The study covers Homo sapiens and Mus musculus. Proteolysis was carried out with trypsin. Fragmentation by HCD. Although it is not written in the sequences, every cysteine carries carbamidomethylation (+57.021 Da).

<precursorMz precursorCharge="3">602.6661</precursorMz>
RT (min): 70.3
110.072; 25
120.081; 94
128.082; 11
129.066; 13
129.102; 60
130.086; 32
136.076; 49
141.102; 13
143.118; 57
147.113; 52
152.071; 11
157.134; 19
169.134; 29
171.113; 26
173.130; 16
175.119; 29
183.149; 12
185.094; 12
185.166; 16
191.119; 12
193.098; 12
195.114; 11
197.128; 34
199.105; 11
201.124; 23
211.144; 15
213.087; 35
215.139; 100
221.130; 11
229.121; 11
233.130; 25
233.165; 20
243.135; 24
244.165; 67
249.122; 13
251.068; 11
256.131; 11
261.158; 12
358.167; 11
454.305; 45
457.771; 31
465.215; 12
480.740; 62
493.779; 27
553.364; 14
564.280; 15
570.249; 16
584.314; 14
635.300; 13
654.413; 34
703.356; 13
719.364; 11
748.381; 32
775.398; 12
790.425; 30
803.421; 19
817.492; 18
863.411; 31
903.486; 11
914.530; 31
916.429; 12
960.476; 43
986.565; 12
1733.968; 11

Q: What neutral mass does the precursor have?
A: 1804.976 Da, found by subtracting 1.00728 from the m/z and multiplying the difference by 3.

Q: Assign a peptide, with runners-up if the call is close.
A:
1. LFGM(ox)VLGSAPYTVPLPK (0.99)

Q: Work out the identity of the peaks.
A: F immonium = 120.081, y1-H2O+ = 129.102, y1-NH3+ = 130.086, Y immonium = 136.076, y1+ = 147.113, a2+ = 233.165, y2+ = 244.165, b2+ = 261.158, y4+ = 454.305, y8++ = 457.771, b4+ = 465.215, y5+ = 553.364, b5+ = 564.280, y6+ = 654.413, b8-H2O+ = 803.421, y7+ = 817.492, y8+ = 914.530